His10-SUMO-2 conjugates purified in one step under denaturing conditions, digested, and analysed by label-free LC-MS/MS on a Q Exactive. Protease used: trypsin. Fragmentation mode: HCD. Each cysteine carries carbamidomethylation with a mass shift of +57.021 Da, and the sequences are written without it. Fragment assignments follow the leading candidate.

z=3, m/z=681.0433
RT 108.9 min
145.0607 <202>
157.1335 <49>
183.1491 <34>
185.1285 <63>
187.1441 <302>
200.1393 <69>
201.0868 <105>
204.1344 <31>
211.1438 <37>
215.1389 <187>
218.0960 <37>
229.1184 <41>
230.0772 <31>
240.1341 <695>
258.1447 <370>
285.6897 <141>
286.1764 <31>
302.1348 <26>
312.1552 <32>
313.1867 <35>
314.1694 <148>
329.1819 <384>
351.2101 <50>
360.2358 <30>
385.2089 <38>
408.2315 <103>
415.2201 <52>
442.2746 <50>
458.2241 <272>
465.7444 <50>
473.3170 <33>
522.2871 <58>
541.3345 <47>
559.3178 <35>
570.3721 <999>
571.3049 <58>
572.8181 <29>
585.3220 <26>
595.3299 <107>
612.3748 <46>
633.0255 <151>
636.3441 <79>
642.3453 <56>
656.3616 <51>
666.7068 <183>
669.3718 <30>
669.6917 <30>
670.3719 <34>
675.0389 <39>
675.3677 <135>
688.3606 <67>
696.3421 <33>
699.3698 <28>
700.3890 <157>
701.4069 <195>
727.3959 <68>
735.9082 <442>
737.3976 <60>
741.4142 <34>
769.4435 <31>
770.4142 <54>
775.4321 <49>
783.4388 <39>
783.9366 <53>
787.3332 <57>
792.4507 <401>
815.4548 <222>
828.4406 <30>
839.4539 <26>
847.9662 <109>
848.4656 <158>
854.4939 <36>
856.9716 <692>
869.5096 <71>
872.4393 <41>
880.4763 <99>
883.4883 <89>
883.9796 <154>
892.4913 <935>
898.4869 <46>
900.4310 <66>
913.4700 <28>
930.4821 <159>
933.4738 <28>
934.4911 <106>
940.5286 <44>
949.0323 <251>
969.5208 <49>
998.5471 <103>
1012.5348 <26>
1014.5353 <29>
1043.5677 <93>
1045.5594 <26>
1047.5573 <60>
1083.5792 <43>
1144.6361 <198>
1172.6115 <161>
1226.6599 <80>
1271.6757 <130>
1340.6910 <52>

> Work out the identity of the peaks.
204.1344 -> y2 +GK | 360.2358 -> y3 +R | 473.3170 -> y4 +L | 570.3721 -> y5 +P | 285.6897 -> y5^2 | 701.4069 -> y6 +M | 351.2101 -> y6^2 | 815.4548 -> y7 +N | 408.2315 -> y7^2 | 930.4821 -> y8 +D | 465.7444 -> y8^2 | 1043.5677 -> y9 +L | 522.2871 -> y9^2 | 1172.6115 -> y10 +E | 1271.6757 -> y11 +V | 636.3441 -> y11^2 | 700.3890 -> y12^2 +K | 735.9082 -> y13^2 +A | 792.4507 -> y14^2 +I | 856.9716 -> y15^2 +E | 892.4913 -> y16^2 +A | 595.3299 -> y16^3 | 949.0323 -> y17^2 +L | 633.0255 -> y17^3 | 145.0607 -> b1 +(carb)-T | 258.1447 -> b2 +L | 329.1819 -> b3 +A | 458.2241 -> b4 +E | 571.3049 -> b5 +I | 642.3453 -> b6 +A | 869.5096 -> b8 +KV | 998.5471 -> b9 +E | 1226.6599 -> b11 +LD | 727.3959 -> y13-NH3^2 | 783.4388 -> y14-H2O^2 | 783.9366 -> y14-NH3^2 | 847.9662 -> y15-H2O^2 | 848.4656 -> y15-NH3^2 | 883.4883 -> y16-H2O^2 | 883.9796 -> y16-NH3^2 | 240.1341 -> b2-H2O | 675.0389 -> p-H2O^3 | 675.3677 -> p-NH3^3 | 157.1335 -> LA-CO internal | 183.1491 -> PL-CO internal | 185.1285 -> LA internal | 200.1393 -> AK internal | 201.0868 -> AE internal | 211.1438 -> PL internal | 229.1184 -> VE internal | 230.0772 -> DN internal | 314.1694 -> LAE internal | 385.2089 -> AEIA internal

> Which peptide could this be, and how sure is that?
(carb)-TLAEIAKVELDNMPLRGK, 0.99